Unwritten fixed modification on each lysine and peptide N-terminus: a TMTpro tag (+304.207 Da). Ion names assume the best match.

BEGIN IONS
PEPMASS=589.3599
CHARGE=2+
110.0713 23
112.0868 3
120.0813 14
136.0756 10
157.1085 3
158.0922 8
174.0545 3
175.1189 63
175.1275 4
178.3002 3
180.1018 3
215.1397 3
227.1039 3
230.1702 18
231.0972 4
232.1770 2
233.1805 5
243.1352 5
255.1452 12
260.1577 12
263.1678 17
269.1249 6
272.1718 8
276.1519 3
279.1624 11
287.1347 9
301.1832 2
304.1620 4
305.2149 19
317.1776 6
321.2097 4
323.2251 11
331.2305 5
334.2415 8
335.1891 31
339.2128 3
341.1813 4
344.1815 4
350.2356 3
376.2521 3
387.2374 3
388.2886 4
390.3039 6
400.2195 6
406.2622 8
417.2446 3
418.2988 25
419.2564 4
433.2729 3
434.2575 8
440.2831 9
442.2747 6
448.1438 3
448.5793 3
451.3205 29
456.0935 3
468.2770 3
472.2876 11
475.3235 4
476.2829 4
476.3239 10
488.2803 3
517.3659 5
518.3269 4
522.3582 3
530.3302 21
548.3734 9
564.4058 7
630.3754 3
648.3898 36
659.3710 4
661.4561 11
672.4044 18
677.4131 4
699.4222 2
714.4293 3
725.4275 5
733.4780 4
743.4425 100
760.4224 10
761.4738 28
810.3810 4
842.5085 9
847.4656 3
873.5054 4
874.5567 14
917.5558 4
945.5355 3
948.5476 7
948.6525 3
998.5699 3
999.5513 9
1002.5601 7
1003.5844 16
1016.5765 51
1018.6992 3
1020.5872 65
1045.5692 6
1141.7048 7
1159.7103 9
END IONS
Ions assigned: y1 +R (175.12); y2 +E (304.16); y3 +L (417.24); y4 +L (530.33); y5 +E (659.37); y6 +T (760.42); b1 +L (418.30); b3 +TE (648.39); b4 +L (761.47); b5 +L (874.56); y1-H2O (157.11); y1-NH3 (158.09); y2-NH3 (287.13); y3-NH3 (400.22); b3-H2O (630.38); a1 (390.30); a4 (733.48); int TEL (344.18); immonium R-NH3 (112.09); tag ion (305.21)
Proposed peptides:
1. LTELLER - weak
2. ITEILER - weak

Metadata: The sample comes from Mus musculus. Digestion: trypsin. Instrument: Orbitrap Fusion Lumos.